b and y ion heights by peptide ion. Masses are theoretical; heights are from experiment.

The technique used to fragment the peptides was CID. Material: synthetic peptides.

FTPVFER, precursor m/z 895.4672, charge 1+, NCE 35
(748.399, 0.18) [y6]|(721.356, 0.10) [b6]
(647.351, 1.00) [y5]|(592.313, 0.19) [b5]
(550.298, 0.06) [y4]|(451.230, 0.24) [y3]
(445.245, 0.19) [b4]|(304.162, 0.07) [y2]

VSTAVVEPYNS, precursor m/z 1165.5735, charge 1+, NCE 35
(1066.505, 0.02) [y10]|(1060.531, 0.95) [b10]
(979.473, 0.12) [y9]|(946.488, 0.32) [b9]
(878.425, 0.14) [y8]|(807.388, 0.16) [y7]
(783.425, 0.06) [b8]|(708.320, 0.44) [y6]
(686.372, 0.98) [b7]|(609.251, 0.54) [y5]
(557.329, 0.11) [b6]|(480.209, 1.00) [y4]
(458.261, 0.12) [b5]|(383.156, 0.03) [y3]
(359.193, 0.01) [b4]

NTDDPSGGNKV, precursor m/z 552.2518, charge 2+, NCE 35
(888.406, 0.26) [y9]|(858.322, 0.02) [b9]
(773.379, 0.10) [y8]|(658.352, 0.28) [y7]
(630.237, 0.02) [b6]|(543.205, 1.00) [b5]
(495.230, 0.10) [y10^2]|(493.712, 0.15) [b10^2]
(474.267, 0.10) [y5]|(446.152, 0.17) [b4]
(444.707, 0.01) [y9^2]|(331.125, 0.02) [b3]
(246.181, 0.02) [y2]|(216.098, 0.09) [b2]

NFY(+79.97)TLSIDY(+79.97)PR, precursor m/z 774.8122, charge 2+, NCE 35
(1374.505, 0.07) [b10]|(1287.506, 0.38) [y9]
(1277.453, 0.17) [b9]|(1044.476, 0.45) [y8]
(1034.423, 0.17) [b8]|(943.428, 0.31) [y7]
(919.396, 0.17) [b7]|(830.344, 0.87) [y6]
(806.312, 0.12) [b6]|(743.312, 1.00) [y5]
(719.280, 0.38) [b5]|(717.791, 0.54) [y10^2]
(644.257, 0.20) [y9^2]|(630.228, 0.90) [y4]
(606.196, 0.19) [b4]|(522.742, 0.02) [y8^2]
(515.201, 0.43) [y3]|(505.148, 0.17) [b3]
(472.218, 0.10) [y7^2]|(415.676, 0.02) [y6^2]
(372.160, 0.04) [y5^2]|(272.172, 0.19) [y2]
(262.119, 0.13) [b2]

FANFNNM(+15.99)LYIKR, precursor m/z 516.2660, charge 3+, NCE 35
(1131.493, 0.03) [b9]|(968.429, 0.01) [b8]
(855.345, 0.23) [b7]|(839.481, 0.02) [y6]
(708.310, 0.37) [b6]|(700.361, 0.09) [y11^2]
(692.445, 0.70) [y5]|(686.840, 0.34) [b11^2]
(664.843, 0.03) [y10^2]|(607.821, 0.02) [y9^2]
(594.267, 0.02) [b5]|(579.361, 0.04) [y4]
(534.287, 0.08) [y8^2]|(480.224, 0.05) [b4]
(477.266, 0.02) [y7^2]|(420.244, 0.17) [y6^2]
(416.298, 1.00) [y3]|(346.726, 0.24) [y5^2]
(303.214, 0.72) [y2]|(290.184, 0.02) [y4^2]
(208.653, 0.02) [y3^2]|(175.119, 0.32) [y1]
(152.111, 0.02) [y2^2]

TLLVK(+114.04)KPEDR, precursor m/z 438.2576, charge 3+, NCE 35
(606.359, 0.02) [y9^2]|(549.817, 1.00) [y8^2]
(516.241, 0.03) [y4]|(493.275, 0.12) [y7^2]
(427.292, 0.02) [b4]|(399.266, 0.01) [b6^2]
(328.223, 0.03) [b3]|(215.139, 0.10) [b2]

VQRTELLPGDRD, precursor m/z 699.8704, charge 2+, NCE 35
(1109.595, 0.78) [b10]|(1015.505, 0.24) [y9]
(994.568, 0.04) [b9]|(937.547, 0.02) [b8]
(914.458, 0.08) [y8]|(840.494, 0.78) [b7]
(785.415, 0.37) [y7]|(727.410, 0.16) [b6]
(672.331, 0.41) [y6]|(650.336, 0.22) [y11^2]
(633.352, 1.00) [b11^2]|(614.326, 0.45) [b5]
(586.307, 0.27) [y10^2]|(559.247, 0.69) [y5]
(555.301, 0.06) [b10^2]|(508.256, 0.06) [y9^2]
(497.788, 0.04) [b9^2]|(485.283, 0.04) [b4]
(469.277, 0.06) [b8^2]|(462.194, 0.04) [y4]
(457.733, 0.04) [y8^2]|(405.173, 0.02) [y3]
(393.211, 0.02) [y7^2]|(384.235, 0.18) [b3]
(290.146, 0.35) [y2]|(228.134, 0.04) [b2]

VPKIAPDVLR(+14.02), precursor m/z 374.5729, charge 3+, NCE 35
(797.488, 0.03) [y7]|(721.424, 0.01) [b7]
(684.404, 0.01) [y6]|(613.367, 0.03) [y5]
(516.314, 0.04) [y4]|(511.821, 1.00) [y9^2]
(509.345, 0.07) [b5]|(463.295, 0.11) [y8^2]
(410.750, 0.06) [b8^2]|(401.287, 0.05) [y3]
(361.216, 0.06) [b7^2]|(307.187, 0.17) [y5^2]
(303.702, 0.03) [b6^2]|(302.219, 0.07) [y2]
(255.176, 0.01) [b5^2]|(197.128, 0.01) [b2]

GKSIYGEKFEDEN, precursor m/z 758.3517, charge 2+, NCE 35
(1383.643, 0.06) [b12]|(1330.580, 0.26) [y11]
(1254.600, 0.28) [b11]|(1243.548, 0.09) [y10]
(1139.573, 0.22) [b10]|(1130.464, 0.51) [y9]
(1010.531, 0.08) [b9]|(967.400, 0.52) [y8]
(910.379, 0.07) [y7]|(863.462, 0.18) [b8]
(781.336, 0.22) [y6]|(735.367, 0.29) [b7]
(729.841, 0.13) [y12^2]|(692.325, 1.00) [b12^2]
(665.794, 0.08) [y11^2]|(653.241, 0.17) [y5]
(627.804, 0.30) [b11^2]|(606.325, 0.09) [b6]
(570.290, 0.13) [b10^2]|(565.735, 0.02) [y9^2]
(549.303, 0.11) [b5]|(506.173, 0.04) [y4]
(484.204, 0.01) [y8^2]|(386.240, 0.07) [b4]
(377.130, 0.07) [y3]|(368.187, 0.04) [b7^2]
(273.156, 0.03) [b3]|(262.103, 0.01) [y2]

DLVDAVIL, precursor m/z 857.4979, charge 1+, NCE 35
(726.403, 1.00) [b7]|(613.319, 0.87) [b6]
(530.318, 0.01) [y5]|(514.251, 0.17) [b5]
(443.214, 0.02) [b4]|(415.292, 0.01) [y4]

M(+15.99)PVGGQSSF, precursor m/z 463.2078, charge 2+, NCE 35
(760.329, 1.00) [b8]|(673.297, 0.31) [b7]
(586.265, 0.15) [b6]|(582.252, 0.05) [y6]
(344.164, 0.03) [b3]|(340.150, 0.11) [y3]
(253.118, 0.21) [y2]|(245.095, 0.02) [b2]
(166.086, 0.44) [y1]

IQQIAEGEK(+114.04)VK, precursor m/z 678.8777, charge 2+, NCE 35
(1210.643, 0.15) [b10]|(1115.605, 0.62) [y9]
(1111.574, 0.05) [b9]|(987.547, 0.43) [y8]
(874.463, 1.00) [y7]|(869.436, 0.07) [b8]
(803.426, 0.46) [y6]|(740.394, 0.03) [b7]
(683.372, 0.01) [b6]|(674.383, 0.02) [y5]
(622.336, 0.13) [y10^2]|(617.362, 0.10) [y4]
(605.825, 0.02) [b10^2]|(558.306, 0.13) [y9^2]
(556.291, 0.02) [b9^2]|(554.330, 0.12) [b5]
(488.319, 0.20) [y3]|(483.293, 0.18) [b4]
(437.735, 0.02) [y7^2]|(370.208, 0.34) [b3]
(246.181, 0.03) [y2]|(242.150, 0.24) [b2]